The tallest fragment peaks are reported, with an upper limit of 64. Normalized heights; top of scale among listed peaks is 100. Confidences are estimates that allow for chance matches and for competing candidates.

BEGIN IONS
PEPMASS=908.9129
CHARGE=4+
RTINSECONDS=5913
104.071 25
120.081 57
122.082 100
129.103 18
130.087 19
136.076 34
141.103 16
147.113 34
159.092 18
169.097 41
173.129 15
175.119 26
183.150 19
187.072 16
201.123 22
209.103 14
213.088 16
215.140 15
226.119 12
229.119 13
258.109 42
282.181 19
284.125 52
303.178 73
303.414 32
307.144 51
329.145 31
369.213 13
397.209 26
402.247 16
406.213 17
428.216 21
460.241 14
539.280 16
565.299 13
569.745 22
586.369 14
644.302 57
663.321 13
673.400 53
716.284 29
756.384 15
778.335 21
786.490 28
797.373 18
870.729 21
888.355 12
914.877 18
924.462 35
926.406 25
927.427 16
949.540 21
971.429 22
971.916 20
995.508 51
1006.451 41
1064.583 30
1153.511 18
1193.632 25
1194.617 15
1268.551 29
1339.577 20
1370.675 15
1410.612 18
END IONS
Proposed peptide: KAHC(+47.98)LSEVEHDTM(+15.99)PADLPAIAADFVEDQEVC(+57.02)K
Match confidence: doubtful
Observed mass: 3631.622 Da
Explained peaks:
| m/z | ion |
|---|---|
| 120.081 | F immonium |
| 129.103 | y1-H2O |
| 130.087 | y1-NH3 |
| 147.113 | y1 |
| 258.109 | internal AAD |
| 282.181 | internal LPA |
| 284.125 | internal PAD |
| 307.144 | y2 |
| 397.209 | internal PADL |
| 406.213 | y3 |
| 539.280 | internal PAIAAD |
| 565.299 | internal PADLPA |
| 663.321 | y5 |
| 778.335 | y6 |
| 914.877 | b16 2+ |
| 971.429 | b17 2+ |
| 1006.451 | y8 |
| 1153.511 | y9 |
| 1268.551 | y10 |
| 1339.577 | y11 |
| 1410.612 | y12 |

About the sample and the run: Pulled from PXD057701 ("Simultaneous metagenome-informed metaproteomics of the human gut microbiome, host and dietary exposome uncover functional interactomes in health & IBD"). Species listed for the study: Homo sapiens and Mus musculus. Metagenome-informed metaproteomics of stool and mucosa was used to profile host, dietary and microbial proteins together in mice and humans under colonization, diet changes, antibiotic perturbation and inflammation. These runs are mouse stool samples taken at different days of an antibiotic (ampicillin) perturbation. Peptides were produced with trypsin as the protease. Fragmentation technique: HCD.